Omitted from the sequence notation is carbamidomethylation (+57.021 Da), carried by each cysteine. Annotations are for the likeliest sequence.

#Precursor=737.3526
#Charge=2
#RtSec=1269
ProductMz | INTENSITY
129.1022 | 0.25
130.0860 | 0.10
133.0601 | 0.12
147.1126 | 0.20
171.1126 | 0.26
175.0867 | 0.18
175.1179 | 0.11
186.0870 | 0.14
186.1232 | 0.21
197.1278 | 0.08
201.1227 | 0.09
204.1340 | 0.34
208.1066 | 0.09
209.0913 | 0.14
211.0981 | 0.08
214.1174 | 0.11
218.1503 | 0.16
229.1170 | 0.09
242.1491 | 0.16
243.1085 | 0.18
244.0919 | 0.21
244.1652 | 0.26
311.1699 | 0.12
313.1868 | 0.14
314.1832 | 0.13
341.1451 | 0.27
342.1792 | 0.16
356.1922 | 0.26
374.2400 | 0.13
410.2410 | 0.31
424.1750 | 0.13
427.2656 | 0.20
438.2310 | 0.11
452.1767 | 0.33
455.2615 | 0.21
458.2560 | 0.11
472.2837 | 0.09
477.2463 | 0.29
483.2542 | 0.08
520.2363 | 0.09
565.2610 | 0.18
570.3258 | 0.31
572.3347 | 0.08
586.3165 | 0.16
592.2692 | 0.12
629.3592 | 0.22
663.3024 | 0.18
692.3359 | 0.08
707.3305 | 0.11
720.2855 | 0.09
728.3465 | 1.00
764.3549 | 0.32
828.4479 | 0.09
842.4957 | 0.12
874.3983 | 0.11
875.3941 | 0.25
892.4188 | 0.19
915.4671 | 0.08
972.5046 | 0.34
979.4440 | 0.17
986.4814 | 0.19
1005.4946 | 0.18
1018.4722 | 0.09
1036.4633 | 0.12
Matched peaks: y1 +K 147.1126 | y2 +A 218.1503 | y4 +GW[Oxidation] 477.2463 | y5 +D 592.2692 | y6 +A 663.3024 | y7 +T 764.3549 | y8 +Q 892.4188 | y9 +L 1005.4946 | b3 +QPD 341.1451 | y1-H2O 129.1022 | y1-NH3 130.0860 | y2-NH3 201.1227 | y8-H2O 874.3983 | y8-NH3 875.3941 | b2-H2O 208.1066 | b2-NH3 209.0913 | b4-NH3 452.1767 | b5-NH3 565.2610 | b6-H2O 692.3359 | b9-H2O 979.4440 | b10-H2O 1036.4633 | precursor-H2O++ 728.3465 | ADG internal 244.0919
Rank 1: QPDQLQTADGW[Oxidation]AK (prob. 75%) / something else (prob. 25%)
Observed mass: 1472.691 Da

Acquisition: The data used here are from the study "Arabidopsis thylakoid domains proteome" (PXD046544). The analysed material came from Arabidopsis thaliana. The sample: strain: Col-0; genotype: wild type; material: thylakoid grana fraction. Proteins were digested with trypsin. Mass spectrometer Q Exactive, fragmentation HCD.